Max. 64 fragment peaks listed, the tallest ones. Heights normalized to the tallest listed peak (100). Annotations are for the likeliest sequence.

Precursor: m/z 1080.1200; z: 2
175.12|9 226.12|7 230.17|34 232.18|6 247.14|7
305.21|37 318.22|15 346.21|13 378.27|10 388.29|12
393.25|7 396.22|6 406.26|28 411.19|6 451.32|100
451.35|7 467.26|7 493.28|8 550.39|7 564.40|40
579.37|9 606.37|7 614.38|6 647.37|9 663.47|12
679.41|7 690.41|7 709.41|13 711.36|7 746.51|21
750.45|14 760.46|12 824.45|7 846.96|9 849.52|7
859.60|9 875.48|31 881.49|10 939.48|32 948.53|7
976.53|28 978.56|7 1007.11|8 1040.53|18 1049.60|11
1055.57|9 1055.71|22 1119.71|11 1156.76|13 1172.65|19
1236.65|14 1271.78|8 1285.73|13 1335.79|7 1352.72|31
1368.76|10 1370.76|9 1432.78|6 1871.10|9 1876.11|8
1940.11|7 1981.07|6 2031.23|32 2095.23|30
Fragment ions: 451.32 y1 | 564.40 y2 | 305.21 cleaved tag | 939.48 b6 | 875.48 b6-CH4SO | 976.53 b7-CH4SO | 406.26 b1 | 1055.71 y7-CH4SO | 746.51 y4-CH4SO | 1172.65 b9-CH4SO | 1040.53 b7 | 1236.65 b9 | 1285.73 b10-CH4SO | 1156.76 y8-CH4SO | 663.47 y3 | 760.46 b5-CH4SO | 1119.71 y7 | 378.27 a1 | 859.60 y5-CH4SO | 647.37 b4-CH4SO | 1271.78 y9-CH4SO | 711.36 b4 | 824.45 b5 | 1335.79 y9
Candidate sequences:
1. [TMTpro]-TM[Oxidation]TGLDTPVLM[Oxidation]VIK[TMTpro], almost certain
PTMs: a TMTpro tag on the N-terminus, oxidation on M2, oxidation on M11 and a TMTpro tag on K14
Chemical formula: C83[13C]14H169N17[15N]4O28S2
Theoretical neutral mass: 2158.2238 Da
Precursor error: +0.7 ppm
Matched intensity: 54%
Bond coverage: 9 of 13
Protein: Oxidation resistance protein 1 (Oxr1, Q4KMM3)
Residues: 747-760
Protein's organism: Mus musculus
Neutral mass: 2158.225 Da

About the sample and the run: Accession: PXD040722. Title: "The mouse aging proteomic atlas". Source organism: Mus musculus. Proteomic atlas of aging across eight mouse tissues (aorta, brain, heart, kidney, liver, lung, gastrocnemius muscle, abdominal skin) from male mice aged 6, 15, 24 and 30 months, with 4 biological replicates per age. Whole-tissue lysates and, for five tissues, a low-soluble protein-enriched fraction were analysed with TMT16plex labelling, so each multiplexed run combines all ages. Digestion enzyme: trypsin. Acquired on Orbitrap Fusion Lumos.